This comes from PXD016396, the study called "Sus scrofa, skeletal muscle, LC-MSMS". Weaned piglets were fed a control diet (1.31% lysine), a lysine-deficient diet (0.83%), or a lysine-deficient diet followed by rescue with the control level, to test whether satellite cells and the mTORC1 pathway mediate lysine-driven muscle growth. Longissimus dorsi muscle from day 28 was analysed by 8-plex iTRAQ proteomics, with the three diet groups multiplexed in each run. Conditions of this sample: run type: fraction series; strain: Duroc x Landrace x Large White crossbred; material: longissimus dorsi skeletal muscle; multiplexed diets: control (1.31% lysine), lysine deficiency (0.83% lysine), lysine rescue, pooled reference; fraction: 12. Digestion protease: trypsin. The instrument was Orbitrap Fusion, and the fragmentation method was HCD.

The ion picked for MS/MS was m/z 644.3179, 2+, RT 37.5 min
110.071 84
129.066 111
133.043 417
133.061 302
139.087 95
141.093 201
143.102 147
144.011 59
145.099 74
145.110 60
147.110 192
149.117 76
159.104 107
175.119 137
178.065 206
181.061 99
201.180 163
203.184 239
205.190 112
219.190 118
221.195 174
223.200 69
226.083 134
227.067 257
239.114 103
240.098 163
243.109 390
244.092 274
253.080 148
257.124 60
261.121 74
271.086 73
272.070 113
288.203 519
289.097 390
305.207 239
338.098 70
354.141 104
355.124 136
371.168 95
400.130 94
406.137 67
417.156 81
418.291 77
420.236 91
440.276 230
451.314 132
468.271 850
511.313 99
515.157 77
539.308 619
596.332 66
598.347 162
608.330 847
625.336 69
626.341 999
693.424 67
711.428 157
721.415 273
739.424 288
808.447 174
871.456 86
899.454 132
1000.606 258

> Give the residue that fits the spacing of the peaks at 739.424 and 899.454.
The gap comes to 160.030. The residue that fits is cysteine (C) with carbamidomethylation, residue mass 160.031.

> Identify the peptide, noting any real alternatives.
(+304.21)-YASIC(+57.02)QQN, firm

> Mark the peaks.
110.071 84 unassigned
129.066 111 unassigned
133.043 417 immonium C(cam)
133.061 302 y(1)
139.087 95 unassigned
141.093 201 unassigned
143.102 147 unassigned
144.011 59 unassigned
145.099 74 unassigned
145.110 60 unassigned
147.110 192 unassigned
149.117 76 unassigned
159.104 107 unassigned
175.119 137 unassigned
178.065 206 unassigned
181.061 99 unassigned
201.180 163 unassigned
203.184 239 unassigned
205.190 112 unassigned
219.190 118 unassigned
221.195 174 unassigned
223.200 69 unassigned
226.083 134 unassigned
227.067 257 unassigned
239.114 103 unassigned
240.098 163 unassigned
243.109 390 y(2)-H2O
244.092 274 y(2)-NH3
253.080 148 unassigned
257.124 60 int. QQ
261.121 74 y(2)
271.086 73 unassigned
272.070 113 unassigned
288.203 519 unassigned
289.097 390 int. C(+57.02)Q
305.207 239 unassigned
338.098 70 unassigned
354.141 104 unassigned
355.124 136 unassigned
371.168 95 unassigned
400.130 94 unassigned
406.137 67 unassigned
417.156 81 unassigned
418.291 77 unassigned
420.236 91 unassigned
440.276 230 a(1)
451.314 132 unassigned
468.271 850 b(1)
511.313 99 a(2)
515.157 77 unassigned
539.308 619 b(2)
596.332 66 unassigned
598.347 162 a(3)
608.330 847 b(3)-H2O
625.336 69 unassigned
626.341 999 b(3)
693.424 67 unassigned
711.428 157 a(4)
721.415 273 b(4)-H2O
739.424 288 b(4)
808.447 174 unassigned
871.456 86 a(5)
899.454 132 b(5)
1000.606 258 unassigned

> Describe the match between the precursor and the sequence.
Taking 644.3189 as the calculated m/z, the error equals -1.5 ppm.

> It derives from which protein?
Fructose-bisphosphate aldolase (ALDOA, A0A8D1HN75), residues 346 to 353 (other genes whose proteins hold it: 10).